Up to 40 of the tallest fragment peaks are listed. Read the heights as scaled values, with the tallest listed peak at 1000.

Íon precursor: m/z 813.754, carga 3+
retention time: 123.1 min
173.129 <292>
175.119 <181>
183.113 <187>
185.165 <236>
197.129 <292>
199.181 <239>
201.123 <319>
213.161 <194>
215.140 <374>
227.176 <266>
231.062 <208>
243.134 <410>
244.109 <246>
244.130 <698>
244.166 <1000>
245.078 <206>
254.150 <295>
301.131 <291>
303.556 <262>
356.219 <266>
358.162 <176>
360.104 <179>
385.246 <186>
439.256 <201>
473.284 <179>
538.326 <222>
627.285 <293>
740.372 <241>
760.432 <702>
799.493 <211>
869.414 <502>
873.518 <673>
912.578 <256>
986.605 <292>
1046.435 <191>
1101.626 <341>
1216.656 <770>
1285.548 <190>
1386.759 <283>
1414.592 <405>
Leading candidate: FNIHDLEWDDELLELLTVPK [0.90]
PTMs: none
Molecular formula: C113H171N25O35
Monoisotopic mass: 2438.2369 Da
Explained intensity: 31%
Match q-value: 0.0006
Species: Staphylococcus aureus
Neutral mass: 2438.240 Da
Matched peaks: 244.109 = b(2)-H2O; 244.166 = y(2); 356.219 = internal ELL; 358.162 = internal DLE; 360.104 = internal DDE; 627.285 = b(5); 740.372 = b(6); 799.493 = y(7); 869.414 = b(7); 912.578 = y(8); 1285.548 = b(10); 1414.592 = b(11)

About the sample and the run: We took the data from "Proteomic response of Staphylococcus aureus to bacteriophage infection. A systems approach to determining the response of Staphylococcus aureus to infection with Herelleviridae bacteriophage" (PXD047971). The sample under study is from Staphylococcus aureus. Sample details: strain: SA191REV (sequence type 239); material: cells; medium: LB. Proteolysis was carried out with trypsin. Acquisition was done on Q Exactive HF.